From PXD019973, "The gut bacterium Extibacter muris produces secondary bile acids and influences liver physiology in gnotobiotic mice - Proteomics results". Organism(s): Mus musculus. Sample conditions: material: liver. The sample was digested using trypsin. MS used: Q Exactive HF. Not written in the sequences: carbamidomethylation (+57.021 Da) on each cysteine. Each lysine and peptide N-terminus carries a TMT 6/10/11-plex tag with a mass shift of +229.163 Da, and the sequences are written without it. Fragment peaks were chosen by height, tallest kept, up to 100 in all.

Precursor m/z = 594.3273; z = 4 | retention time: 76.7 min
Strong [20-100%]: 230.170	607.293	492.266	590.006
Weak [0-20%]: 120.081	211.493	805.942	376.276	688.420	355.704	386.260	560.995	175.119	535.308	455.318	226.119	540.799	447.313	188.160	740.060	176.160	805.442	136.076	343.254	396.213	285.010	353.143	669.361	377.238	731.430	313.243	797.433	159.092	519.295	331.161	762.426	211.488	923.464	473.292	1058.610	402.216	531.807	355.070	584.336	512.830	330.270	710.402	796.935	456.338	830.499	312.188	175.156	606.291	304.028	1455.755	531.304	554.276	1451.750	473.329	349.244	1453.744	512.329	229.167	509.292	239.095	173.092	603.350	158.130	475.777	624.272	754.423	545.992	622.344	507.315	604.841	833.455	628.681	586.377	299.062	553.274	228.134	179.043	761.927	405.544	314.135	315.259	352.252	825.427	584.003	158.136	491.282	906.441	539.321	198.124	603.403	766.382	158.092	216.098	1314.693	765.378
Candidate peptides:
1. FDDPKFEVIDKPQS with a sodium ion in place of a proton (+21.982 Da) (unlocalised) (prob. 90%)
Protein match: ATP synthase peripheral stalk subunit F6, mitochondrial (Atp5pf, P97450) | Position in protein: 95-108
Assignments:
intact tag 230.17
b(3) 607.29
b(2) 492.27
y(11)^3 590.01
imm(F) 120.08
y(4) 688.42
b(7)^2 669.36
b(1) 377.24
internal PKFE 731.43
y(7)^2 519.30
y(3) 331.16
internal PKFEV 830.50
b(5)^2 531.30
a(1) 349.24
b(6)^2 604.84
y(3)-NH3 314.14
y(5) 825.43
y(2)-H2O 216.10